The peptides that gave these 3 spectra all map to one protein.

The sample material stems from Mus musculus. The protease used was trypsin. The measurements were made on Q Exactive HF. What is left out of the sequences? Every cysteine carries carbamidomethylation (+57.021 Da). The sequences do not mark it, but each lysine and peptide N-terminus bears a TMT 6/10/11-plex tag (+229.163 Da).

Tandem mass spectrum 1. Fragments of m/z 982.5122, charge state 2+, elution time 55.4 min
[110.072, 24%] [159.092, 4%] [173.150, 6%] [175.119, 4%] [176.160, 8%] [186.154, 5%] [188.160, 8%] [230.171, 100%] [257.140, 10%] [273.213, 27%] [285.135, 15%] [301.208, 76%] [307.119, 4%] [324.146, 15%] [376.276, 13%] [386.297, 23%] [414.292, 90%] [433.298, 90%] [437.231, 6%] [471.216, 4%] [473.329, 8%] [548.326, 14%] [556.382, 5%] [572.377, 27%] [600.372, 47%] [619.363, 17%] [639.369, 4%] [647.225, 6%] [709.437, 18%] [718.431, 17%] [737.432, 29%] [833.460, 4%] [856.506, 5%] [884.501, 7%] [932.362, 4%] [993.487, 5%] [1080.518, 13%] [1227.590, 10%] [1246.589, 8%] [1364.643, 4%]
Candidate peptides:
  ALWHFSCDVADGK (secure)
Annotation: tag ion 230.17; b2 414.29; y2 433.30; b1 301.21; b3 600.37; b4 737.43; a1 273.21; a3 572.38; imm(H) 110.07; a2 386.30; a4 709.44; y4 619.36; y5 718.43; internal-HF 285.14; internal-WH 324.15; y3 548.33; y8 1080.52; y1 376.28; internal-HF-CO 257.14; y9 1227.59; b8 1246.59; b5 884.50; internal-LWH 437.23; a5 856.51; y7 993.49; y10 1364.64; y6 833.46; imm(W) 159.09; internal-WHF 471.22

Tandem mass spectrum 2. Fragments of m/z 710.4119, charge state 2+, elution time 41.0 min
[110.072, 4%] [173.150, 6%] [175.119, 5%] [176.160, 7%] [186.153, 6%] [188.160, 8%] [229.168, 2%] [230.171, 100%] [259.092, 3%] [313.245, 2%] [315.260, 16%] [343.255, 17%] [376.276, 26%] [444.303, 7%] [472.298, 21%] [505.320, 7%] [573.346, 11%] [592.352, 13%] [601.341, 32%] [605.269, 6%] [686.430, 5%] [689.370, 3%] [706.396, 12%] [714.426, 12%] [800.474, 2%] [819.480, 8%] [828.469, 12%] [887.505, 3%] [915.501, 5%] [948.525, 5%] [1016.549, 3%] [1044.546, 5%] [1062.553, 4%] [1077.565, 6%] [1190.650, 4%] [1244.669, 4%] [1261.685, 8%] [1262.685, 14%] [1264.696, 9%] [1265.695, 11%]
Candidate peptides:
  LEELNSEK (secure)
Annotation: tag ion 230.17; b3 601.34; y1 376.28; b2 472.30; b1 343.26; a1 315.26; y3 592.35; y4 706.40; b5 828.47; b4 714.43; a3 573.35; y5 819.48; y2 505.32; a2 444.30; y7 1077.57; a4 686.43; y6 948.53; b6 915.50; b7 1044.55; y4-NH3 689.37; a7 1016.55; a6 887.51; internal-EE 259.09; a5 800.47

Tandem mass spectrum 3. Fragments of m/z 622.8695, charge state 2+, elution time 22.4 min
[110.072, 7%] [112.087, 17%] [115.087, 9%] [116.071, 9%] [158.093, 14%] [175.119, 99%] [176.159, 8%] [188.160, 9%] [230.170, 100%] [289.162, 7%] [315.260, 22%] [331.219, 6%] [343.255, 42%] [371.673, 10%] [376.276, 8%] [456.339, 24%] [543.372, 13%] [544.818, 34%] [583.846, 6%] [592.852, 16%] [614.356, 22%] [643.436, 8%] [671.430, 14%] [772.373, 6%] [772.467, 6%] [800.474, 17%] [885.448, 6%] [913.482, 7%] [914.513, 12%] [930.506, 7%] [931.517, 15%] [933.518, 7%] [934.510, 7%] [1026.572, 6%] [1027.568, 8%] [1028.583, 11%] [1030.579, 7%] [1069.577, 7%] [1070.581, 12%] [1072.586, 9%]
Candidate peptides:
  LLSQENRR (secure)
Annotation: tag ion 230.17; y1 175.12; b1 343.26; b2 456.34; p-NH3^2 614.36; a1 315.26; b5 800.47; imm(R-NH3) 112.09; b4 671.43; y1-NH3 158.09; b3 543.37; b6 914.51; a4 643.44; y7-NH3 885.45; y6-NH3 772.37; y2 331.22

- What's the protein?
  Glycogen debranching enzyme (Agl, F8VPN4).